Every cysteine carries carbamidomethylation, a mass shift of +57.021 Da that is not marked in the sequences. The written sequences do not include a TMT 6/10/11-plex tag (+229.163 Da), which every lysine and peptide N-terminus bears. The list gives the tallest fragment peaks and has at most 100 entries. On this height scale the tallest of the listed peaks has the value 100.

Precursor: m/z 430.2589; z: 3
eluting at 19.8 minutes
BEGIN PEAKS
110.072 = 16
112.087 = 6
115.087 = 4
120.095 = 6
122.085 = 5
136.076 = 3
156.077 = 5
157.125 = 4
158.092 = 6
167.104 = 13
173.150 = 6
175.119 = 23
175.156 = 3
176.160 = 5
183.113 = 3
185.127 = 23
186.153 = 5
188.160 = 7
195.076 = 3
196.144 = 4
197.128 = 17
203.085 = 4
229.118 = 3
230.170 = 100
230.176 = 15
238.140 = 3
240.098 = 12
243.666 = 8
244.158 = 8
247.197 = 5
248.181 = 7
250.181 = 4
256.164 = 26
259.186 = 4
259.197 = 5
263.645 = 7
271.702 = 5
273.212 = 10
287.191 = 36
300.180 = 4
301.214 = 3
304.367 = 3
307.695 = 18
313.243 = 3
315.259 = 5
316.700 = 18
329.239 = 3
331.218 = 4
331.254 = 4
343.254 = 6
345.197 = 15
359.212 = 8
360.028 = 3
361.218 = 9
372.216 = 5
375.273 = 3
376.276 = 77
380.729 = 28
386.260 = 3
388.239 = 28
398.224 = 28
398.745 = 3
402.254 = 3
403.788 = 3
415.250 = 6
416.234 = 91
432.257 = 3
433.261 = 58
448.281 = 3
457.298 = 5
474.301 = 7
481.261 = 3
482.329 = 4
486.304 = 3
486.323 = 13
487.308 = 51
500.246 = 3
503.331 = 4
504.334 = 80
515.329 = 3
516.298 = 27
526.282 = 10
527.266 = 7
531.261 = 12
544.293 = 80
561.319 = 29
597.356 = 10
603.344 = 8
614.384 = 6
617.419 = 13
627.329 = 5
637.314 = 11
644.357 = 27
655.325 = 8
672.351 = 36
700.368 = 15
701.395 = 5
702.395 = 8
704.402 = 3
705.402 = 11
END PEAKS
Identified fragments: y1 = 376.276, y2 = 504.334, y3 = 617.419, b1 = 287.191, b2 = 416.234, b3 = 544.293, b4 = 672.351, y2-H2O = 486.323, y2-NH3 = 487.308, y2-NH3^2 = 244.158, b2-H2O = 398.224, b3-H2O = 526.282, b3-NH3 = 527.266, b4-NH3 = 655.325, a1 = 259.197, a2 = 388.239, a3 = 516.298, a4 = 644.357, whole tag = 230.170
Best hit: GEQQIQK (near certain)
Formula: C50[13C]8H99N13[15N]2O17
Theoretical neutral mass: 1287.7552 Da
Explained intensity: 52%
Bond coverage: 6 of 6
Source protein: FACT complex subunit SPT16 (SUPT16H, Q9Y5B9)
Order not shown by the fragments: none

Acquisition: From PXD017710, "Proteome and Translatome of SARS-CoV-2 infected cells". Species sampled: Homo sapiens. The protein sample was treated with trypsin for digestion. Instrument: Q Exactive HF; fragmentation: HCD.